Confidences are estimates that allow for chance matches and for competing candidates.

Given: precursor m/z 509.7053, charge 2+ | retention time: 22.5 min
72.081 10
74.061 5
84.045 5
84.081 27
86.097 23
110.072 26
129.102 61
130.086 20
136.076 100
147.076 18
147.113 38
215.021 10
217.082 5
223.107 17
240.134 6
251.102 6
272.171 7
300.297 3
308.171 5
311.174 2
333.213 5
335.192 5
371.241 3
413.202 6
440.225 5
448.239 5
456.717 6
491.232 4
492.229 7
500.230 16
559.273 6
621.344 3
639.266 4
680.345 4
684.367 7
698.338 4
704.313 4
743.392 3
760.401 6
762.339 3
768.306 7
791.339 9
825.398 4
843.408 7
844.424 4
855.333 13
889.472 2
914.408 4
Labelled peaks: 147.113 = y1, 492.229 = y4, 639.266 = y5, 768.306 = y6, 855.333 = y7, 251.102 = b2, 129.102 = y1-H2O, 130.086 = y1-NH3, 704.313 = y6-CH4SO, 791.339 = y7-CH4SO, 223.107 = a2, 84.045 = imm E-H2O, 84.081 = imm K-NH3, 136.076 = imm Y
Potential peptides:
1) YSEM(+15.99)SEEK: almost certain
Mods: oxidation on M4
Chemical formula: C41H63N9O19S
Calculated mass: 1017.3961 Da
Precursor error: -0.0 ppm
Share of listed intensity explained: 57%
Bond coverage: 5 of 7
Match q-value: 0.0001
Protein: U2 snRNP-associated SURP motif-containing protein (U2surp, Q6NV83)
Protein positions: 833-840

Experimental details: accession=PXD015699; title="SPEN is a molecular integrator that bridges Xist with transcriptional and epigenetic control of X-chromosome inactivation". organism=Mus musculus. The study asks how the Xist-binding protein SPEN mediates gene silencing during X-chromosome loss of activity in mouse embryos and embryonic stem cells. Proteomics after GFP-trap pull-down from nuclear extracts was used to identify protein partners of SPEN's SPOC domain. Proteolysis: trypsin. The instrument was Q Exactive HF-X, and the fragmentation method was HCD.